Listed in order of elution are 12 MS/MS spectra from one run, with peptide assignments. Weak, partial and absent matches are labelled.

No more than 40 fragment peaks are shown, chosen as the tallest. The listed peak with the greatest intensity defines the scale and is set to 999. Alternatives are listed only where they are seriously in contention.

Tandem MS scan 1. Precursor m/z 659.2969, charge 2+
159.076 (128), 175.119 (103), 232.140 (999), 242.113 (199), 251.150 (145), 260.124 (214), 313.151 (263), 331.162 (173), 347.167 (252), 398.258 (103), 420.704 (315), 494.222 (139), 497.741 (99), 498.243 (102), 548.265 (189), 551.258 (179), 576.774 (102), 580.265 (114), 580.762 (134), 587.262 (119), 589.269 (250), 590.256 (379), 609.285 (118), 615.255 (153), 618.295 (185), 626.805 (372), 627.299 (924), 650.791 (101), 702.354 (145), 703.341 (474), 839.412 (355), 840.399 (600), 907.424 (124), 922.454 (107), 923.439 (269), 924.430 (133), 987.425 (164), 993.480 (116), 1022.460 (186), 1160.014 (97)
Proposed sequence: TGTAM(+15.99)HINEN(+0.98)GR, high
Precursor error: +1.0 ppm
Explained intensity: 76%
Protein's organism: Flavobacterium johnsoniae
Neutral mass: 1316.579 Da
Labelled peaks:
| m/z | ion |
|---|---|
| 159.076 | b2 |
| 175.119 | y1 |
| 232.140 | y2 |
| 242.113 | b3-H2O |
| 251.150 | internal HI |
| 260.124 | b3 |
| 313.151 | b4-H2O |
| 331.162 | b4 |
| 347.167 | y3 |
| 420.704 | y7++ |
| 494.222 | y8++ |
| 548.265 | y10-CH4SO++ |
| 551.258 | b6-CH4SO |
| 580.265 | y10++ |
| 580.762 | y10++ isotope |
| 587.262 | a6 |
| 590.256 | y5 |
| 615.255 | b6 |
| 627.299 | prec-CH4SO++ |
| 650.791 | prec-NH3++ |
| 703.341 | y6 |
| 840.399 | y7 |
| 907.424 | b9-CH4SO |
| 923.439 | y8-CH4SO |
| 987.425 | y8 |
| 1022.460 | b10-CH4SO |

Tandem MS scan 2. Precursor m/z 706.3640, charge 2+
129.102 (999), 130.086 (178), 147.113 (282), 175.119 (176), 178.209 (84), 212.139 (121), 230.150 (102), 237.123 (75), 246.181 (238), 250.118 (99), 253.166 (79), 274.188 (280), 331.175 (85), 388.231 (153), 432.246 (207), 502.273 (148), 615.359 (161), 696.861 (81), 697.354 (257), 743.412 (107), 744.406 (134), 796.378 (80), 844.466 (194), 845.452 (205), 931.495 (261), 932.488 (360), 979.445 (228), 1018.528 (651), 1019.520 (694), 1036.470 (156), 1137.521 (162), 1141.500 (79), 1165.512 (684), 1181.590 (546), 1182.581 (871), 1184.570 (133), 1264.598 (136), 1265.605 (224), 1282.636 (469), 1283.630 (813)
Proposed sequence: KTYSSTQ(+0.98)LNNVR, fairly high
Precursor error: +2.2 ppm
Explained intensity: 43%
Protein's organism: Flavobacterium johnsoniae
Neutral mass: 1410.713 Da
Labelled peaks:
| m/z | ion |
|---|---|
| 175.119 | y1 |
| 212.139 | b2-H2O |
| 230.150 | b2 |
| 274.188 | y2 |
| 388.231 | y3 |
| 502.273 | y4 |
| 615.359 | y5 |
| 697.354 | prec-H2O++ |
| 744.406 | y6 |
| 845.452 | y7 |
| 932.488 | y8 |
| 1019.520 | y9 |
| 1182.581 | y10 |
| 1265.605 | y11-H2O |
| 1283.630 | y11 |

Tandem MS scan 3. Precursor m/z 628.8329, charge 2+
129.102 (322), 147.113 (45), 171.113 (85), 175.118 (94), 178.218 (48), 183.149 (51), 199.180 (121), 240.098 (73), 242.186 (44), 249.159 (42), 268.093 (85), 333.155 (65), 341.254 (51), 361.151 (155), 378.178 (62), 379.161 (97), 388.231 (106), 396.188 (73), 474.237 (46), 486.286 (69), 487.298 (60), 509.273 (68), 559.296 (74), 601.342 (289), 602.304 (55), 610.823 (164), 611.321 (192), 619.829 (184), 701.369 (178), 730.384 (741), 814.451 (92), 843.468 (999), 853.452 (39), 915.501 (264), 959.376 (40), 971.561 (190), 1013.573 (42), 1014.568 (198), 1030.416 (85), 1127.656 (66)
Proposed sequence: (+42.01)-ENKLENVNVR, fairly high
Precursor error: -0.6 ppm
Explained intensity: 52%
Protein's organism: Flavobacterium johnsoniae
Neutral mass: 1255.651 Da
Labelled peaks:
| m/z | ion |
|---|---|
| 175.118 | y1 |
| 242.186 | internal KL |
| 268.093 | b2-H2O |
| 388.231 | y3 |
| 396.188 | b3-H2O |
| 486.286 | y8++ |
| 487.298 | y4 |
| 509.273 | b4-H2O |
| 601.342 | y5 |
| 619.829 | prec-H2O++ |
| 730.384 | y6 |
| 843.468 | y7 |
| 971.561 | y8 |

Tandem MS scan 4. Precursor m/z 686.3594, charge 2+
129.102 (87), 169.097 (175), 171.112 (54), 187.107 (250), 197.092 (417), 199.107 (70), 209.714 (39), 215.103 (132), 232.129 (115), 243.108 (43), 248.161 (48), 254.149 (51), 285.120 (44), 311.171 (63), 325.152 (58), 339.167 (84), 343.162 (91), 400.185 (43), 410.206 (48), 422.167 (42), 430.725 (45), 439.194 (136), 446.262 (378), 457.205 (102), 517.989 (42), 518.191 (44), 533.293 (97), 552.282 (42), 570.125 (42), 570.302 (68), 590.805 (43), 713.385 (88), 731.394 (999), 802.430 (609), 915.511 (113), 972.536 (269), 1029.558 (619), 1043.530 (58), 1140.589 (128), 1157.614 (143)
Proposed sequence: (+42.01)-TAQGGLAPTSPTTK, medium
Neutral mass: 1370.704 Da
Labelled peaks:
| m/z | ion |
|---|---|
| 129.102 | y1-H2O |
| 169.097 | internal AP |
| 171.112 | internal GL |
| 187.107 | a2 |
| 197.092 | b2-H2O |
| 199.107 | internal PT |
| 215.103 | b2 |
| 243.108 | internal QGG |
| 248.161 | y2 |
| 325.152 | b3-H2O |
| 343.162 | b3 |
| 400.185 | b4 |
| 439.194 | b5-H2O |
| 446.262 | y4 |
| 457.205 | b5 |
| 533.293 | y5 |
| 552.282 | b6-H2O |
| 570.302 | y12-H2O++ |
| 713.385 | y7-H2O |
| 731.394 | y7 |
| 802.430 | y8 |
| 915.511 | y9 |
| 972.536 | y10 |
| 1029.558 | y11 |
| 1140.589 | y12-NH3 |
| 1157.614 | y12 |

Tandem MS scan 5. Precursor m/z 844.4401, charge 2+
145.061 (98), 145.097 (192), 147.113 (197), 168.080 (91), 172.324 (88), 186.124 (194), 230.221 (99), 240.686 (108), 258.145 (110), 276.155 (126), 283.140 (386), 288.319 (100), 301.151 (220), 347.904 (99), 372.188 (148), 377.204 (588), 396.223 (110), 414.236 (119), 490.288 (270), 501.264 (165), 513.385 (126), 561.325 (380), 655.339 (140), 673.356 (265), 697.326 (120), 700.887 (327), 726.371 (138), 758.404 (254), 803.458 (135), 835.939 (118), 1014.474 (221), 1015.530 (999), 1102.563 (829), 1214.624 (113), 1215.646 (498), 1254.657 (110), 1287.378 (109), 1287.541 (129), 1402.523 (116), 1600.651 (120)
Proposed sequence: TAN(+0.98)GKLSPDEIALTEK, high
Precursor error: -1.2 ppm
Explained intensity: 71%
Protein's organism: Flavobacterium johnsoniae
Neutral mass: 1686.866 Da
Labelled peaks:
| m/z | ion |
|---|---|
| 145.097 | a2 |
| 147.113 | y1 |
| 186.124 | internal GK |
| 258.145 | y2-H2O |
| 276.155 | y2 |
| 301.151 | internal N(+0.98)GK |
| 372.188 | internal AN(+0.98)GK |
| 377.204 | y3 |
| 414.236 | internal N(+0.98)GKL |
| 490.288 | y4 |
| 561.325 | y5 |
| 655.339 | b7-H2O |
| 673.356 | b7 |
| 700.887 | y13++ |
| 758.404 | y14++ |
| 803.458 | y7 |
| 1014.474 | b10 |
| 1015.530 | y9 |
| 1102.563 | y10 |
| 1215.646 | y11 |

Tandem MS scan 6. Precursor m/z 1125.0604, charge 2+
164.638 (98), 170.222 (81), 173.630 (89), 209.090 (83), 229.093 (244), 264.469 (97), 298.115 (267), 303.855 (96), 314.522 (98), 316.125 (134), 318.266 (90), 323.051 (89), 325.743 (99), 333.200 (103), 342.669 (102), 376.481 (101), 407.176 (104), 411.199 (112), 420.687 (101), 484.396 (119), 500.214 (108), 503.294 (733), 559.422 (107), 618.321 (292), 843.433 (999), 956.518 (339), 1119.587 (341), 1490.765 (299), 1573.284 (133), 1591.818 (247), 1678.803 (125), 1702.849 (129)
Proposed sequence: NNSITQTGTNVYLPQN(+0.98)SQLR, fairly high
Precursor error: -1.0 ppm
Explained intensity: 67%
Protein's organism: Flavobacterium johnsoniae
Neutral mass: 2248.106 Da
Labelled peaks:
| m/z | ion |
|---|---|
| 229.093 | b2 |
| 298.115 | b3-H2O |
| 316.125 | b3 |
| 411.199 | b4-H2O |
| 503.294 | y4 |
| 618.321 | y5 |
| 843.433 | y7 |
| 956.518 | y8 |
| 1119.587 | y9 |
| 1490.765 | y13 |
| 1591.818 | y14 |
| 1702.849 | y15-NH3 |

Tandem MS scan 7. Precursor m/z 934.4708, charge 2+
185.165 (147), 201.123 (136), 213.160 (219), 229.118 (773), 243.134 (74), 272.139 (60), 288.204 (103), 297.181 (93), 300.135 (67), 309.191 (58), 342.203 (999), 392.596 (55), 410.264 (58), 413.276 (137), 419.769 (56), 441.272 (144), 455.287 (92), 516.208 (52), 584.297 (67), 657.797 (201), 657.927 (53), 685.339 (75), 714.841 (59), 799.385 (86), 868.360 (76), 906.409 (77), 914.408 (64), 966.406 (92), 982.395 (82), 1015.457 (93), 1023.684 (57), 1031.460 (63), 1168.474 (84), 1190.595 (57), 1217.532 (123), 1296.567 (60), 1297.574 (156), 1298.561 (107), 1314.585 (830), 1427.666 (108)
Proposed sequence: VELVLPW(+15.99)TDNTHNWK, very low or VEIVLPW(+15.99)TDNTHNWK, very low
Neutral mass: 1866.927 Da
Labelled peaks for the leading candidate:
| m/z | ion |
|---|---|
| 185.165 | internal LV-CO |
| 201.123 | a2 |
| 213.160 | internal LV |
| 229.118 | b2 |
| 243.134 | internal EL |
| 272.139 | internal PW(+15.99)-CO |
| 300.135 | internal PW(+15.99) |
| 342.203 | b3 |
| 413.276 | a4 |
| 441.272 | b4 |
| 455.287 | internal ELVL |
| 516.208 | internal PW(+15.99)TD |
| 584.297 | y4 |
| 657.797 | y10++ |
| 685.339 | y5 |
| 799.385 | y6 |
| 914.408 | y7 |
| 1015.457 | y8 |
| 1217.532 | y9 |
| 1296.567 | y10-H2O |
| 1314.585 | y10 |
| 1427.666 | y11 |

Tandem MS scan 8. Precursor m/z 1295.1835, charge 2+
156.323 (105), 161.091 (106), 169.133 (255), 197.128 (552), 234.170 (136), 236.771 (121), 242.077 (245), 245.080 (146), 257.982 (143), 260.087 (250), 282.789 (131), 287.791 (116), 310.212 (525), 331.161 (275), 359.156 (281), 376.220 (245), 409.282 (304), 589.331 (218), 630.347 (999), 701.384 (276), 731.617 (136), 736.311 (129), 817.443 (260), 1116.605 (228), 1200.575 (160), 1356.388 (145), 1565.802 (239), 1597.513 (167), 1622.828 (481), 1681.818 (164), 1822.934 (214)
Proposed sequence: DSGVPVIVSIGGQNGH(+57.02)VVLDNVTQK, very low
Neutral mass: 2588.352 Da
Labelled peaks:
| m/z | ion |
|---|---|
| 242.077 | b3-H2O |
| 260.087 | b3 |
| 310.212 | internal PVI |
| 331.161 | a4 |
| 359.156 | b4 |
| 376.220 | y3 |
| 409.282 | internal VPVI |
| 589.331 | y5 |
| 817.443 | y7 |
| 1565.802 | y14 |
| 1622.828 | y15 |
| 1822.934 | y17 |

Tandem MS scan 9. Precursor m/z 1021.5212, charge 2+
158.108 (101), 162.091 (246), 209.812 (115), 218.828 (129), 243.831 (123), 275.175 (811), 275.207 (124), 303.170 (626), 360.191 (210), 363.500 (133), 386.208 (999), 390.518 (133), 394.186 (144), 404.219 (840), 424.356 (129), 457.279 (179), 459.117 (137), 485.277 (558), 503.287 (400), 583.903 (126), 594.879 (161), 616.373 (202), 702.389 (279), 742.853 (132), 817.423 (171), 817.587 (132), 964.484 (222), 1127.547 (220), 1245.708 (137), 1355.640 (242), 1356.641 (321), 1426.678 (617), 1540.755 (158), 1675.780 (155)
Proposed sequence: (+26.02)-LYTVLANNYFDANQNKK, fairly high
Precursor error: +0.5 ppm
Explained intensity: 70%
Protein's organism: Flavobacterium johnsoniae
Neutral mass: 2041.028 Da
Labelled peaks:
| m/z | ion |
|---|---|
| 275.175 | a2 |
| 275.207 | y2 |
| 303.170 | b2 |
| 386.208 | b3-H2O |
| 404.219 | b3 |
| 485.277 | b4-H2O |
| 503.287 | b4 |
| 616.373 | b5 |
| 702.389 | y6 |
| 817.423 | y7 |
| 964.484 | y8 |
| 1127.547 | y9 |
| 1355.640 | y11 |
| 1356.641 | y11 isotope |
| 1426.678 | y12 |

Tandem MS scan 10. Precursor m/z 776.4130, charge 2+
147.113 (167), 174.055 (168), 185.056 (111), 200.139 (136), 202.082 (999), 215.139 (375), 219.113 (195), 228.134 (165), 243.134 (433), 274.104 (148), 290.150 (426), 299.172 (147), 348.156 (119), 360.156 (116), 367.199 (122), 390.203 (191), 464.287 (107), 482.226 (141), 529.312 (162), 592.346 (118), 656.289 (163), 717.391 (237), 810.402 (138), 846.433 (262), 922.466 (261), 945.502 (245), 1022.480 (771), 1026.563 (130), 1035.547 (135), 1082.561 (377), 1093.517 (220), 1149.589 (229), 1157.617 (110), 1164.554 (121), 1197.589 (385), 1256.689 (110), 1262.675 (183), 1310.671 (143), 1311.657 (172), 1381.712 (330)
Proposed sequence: VW(+3.99)LNLTNDQGLFK, fairly high
Precursor error: +1.4 ppm
Explained intensity: 18%
Protein's organism: Flavobacterium johnsoniae
Neutral mass: 1550.811 Da
Labelled peaks:
| m/z | ion |
|---|---|
| 147.113 | y1 |
| 290.150 | b2 |
| 464.287 | y4 |
| 592.346 | y5 |
| 922.466 | y8 |
| 1035.547 | y9 |
| 1149.589 | y10 |
| 1262.675 | y11 |

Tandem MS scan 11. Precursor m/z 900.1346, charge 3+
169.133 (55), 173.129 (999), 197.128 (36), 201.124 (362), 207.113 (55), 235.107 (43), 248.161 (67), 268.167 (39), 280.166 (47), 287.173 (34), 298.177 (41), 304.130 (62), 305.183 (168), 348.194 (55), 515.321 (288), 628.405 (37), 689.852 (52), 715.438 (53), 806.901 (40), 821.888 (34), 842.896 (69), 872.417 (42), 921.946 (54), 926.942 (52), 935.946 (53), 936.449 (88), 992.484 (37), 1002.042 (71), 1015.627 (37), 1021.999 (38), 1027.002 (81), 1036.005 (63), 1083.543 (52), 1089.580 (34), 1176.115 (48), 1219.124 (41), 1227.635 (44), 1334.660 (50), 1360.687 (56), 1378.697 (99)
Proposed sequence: TVFSSSSPVTITIPNDSVISLPIGTK with a calcium ion in place of two protons (+37.947 Da); the site is not settled, low
Neutral mass: 2697.382 Da
Labelled peaks:
| m/z | ion |
|---|---|
| 169.133 | internal PV-CO |
| 173.129 | a2 |
| 197.128 | internal PV |
| 201.124 | b2 |
| 207.113 | internal FS-CO |
| 235.107 | internal FS |
| 248.161 | y2 |
| 268.167 | internal PIG |
| 280.166 | internal PVT-H2O |
| 287.173 | y3-H2O |
| 298.177 | internal PVT |
| 305.183 | y3 |
| 348.194 | b3 |
| 515.321 | y5 |
| 628.405 | y6 |
| 689.852 | y13++ |
| 715.438 | y7 |
| 1002.042 | y19++ |
| 1176.115 | y23++ |
| 1360.687 | y13-H2O |
| 1378.697 | y13 |

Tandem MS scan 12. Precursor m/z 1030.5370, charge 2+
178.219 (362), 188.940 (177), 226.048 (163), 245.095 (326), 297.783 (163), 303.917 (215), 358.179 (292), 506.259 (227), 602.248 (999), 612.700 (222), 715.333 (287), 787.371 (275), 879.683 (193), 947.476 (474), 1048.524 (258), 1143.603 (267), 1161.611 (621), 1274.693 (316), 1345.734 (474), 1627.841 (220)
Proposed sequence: (+42.01)-AMLEDIAILTGGTVISEER, fairly high
Precursor error: +4.2 ppm
Explained intensity: 66%
Protein's organism: Flavobacterium johnsoniae
Neutral mass: 2059.059 Da
Labelled peaks:
| m/z | ion |
|---|---|
| 245.095 | b2 |
| 358.179 | b3 |
| 602.248 | b5 |
| 715.333 | b6 |
| 947.476 | y9 |
| 1048.524 | y10 |
| 1143.603 | y11-H2O |
| 1161.611 | y11 |
| 1274.693 | y12 |
| 1345.734 | y13 |

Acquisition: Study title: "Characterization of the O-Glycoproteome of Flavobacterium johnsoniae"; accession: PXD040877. Sample: Flavobacterium johnsoniae UW101. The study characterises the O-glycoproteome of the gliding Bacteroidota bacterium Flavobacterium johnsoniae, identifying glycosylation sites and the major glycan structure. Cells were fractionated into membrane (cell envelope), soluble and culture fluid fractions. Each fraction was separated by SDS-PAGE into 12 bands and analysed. Recorded for this sample: strain: UW101; extract: SDS-PAGE gel bands, trypsin digest. Digestion of the proteins employed trypsin. The measurements were made on Orbitrap Fusion Lumos.